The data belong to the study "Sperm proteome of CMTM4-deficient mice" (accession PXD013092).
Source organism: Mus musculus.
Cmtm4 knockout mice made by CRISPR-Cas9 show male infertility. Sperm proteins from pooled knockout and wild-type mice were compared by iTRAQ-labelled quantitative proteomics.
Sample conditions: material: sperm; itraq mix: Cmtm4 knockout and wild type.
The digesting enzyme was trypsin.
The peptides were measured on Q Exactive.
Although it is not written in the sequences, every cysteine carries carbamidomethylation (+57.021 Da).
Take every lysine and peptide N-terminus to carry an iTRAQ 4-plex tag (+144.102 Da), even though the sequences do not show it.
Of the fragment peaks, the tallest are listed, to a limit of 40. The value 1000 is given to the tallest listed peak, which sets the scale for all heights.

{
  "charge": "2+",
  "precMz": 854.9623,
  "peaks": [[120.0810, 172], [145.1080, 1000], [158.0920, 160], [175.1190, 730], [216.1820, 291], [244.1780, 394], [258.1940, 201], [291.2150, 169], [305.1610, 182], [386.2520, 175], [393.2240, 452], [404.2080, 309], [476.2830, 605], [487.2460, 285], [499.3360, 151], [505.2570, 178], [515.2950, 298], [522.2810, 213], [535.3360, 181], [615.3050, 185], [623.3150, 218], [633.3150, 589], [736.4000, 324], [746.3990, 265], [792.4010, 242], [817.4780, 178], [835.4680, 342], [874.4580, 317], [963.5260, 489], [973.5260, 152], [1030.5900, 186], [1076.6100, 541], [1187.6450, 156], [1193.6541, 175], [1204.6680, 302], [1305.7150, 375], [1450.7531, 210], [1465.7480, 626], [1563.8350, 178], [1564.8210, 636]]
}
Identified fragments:
- y1 +R, 175.1190
- y3 +AF, 393.2240
- y5 +TE, 623.3150
- y6 +L, 736.4000
- y7 +V, 835.4680
- y8 +Q, 963.5260
- y9 +L, 1076.6100
- y10 +Q, 1204.6680
- y11 +T, 1305.7150
- y12 +C, 1465.7480
- b1 +V, 244.1780
- b2 +C, 404.2080
- b3 +T, 505.2570
- b4 +Q, 633.3150
- b5 +L, 746.3990
- b6 +Q, 874.4580
- b7 +V, 973.5260
- y1-17, 158.0920
- y2-17, 305.1610
- b3-18, 487.2460
- b4-18, 615.3050
- a1, 216.1820
- Imm-F, 120.0810
- whole tag, 145.1080
Potential peptides:
- VCTQLQVLTEAFR	99%
Calculated monoisotopic mass: 1707.9100 Da
Bonds covered: 10 of 12
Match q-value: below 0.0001
From protein: Peflin (Pef1, Q8BFY6)
Position in protein: 237-249
Taxon: Mus musculus
Neutral mass: 1707.910 Da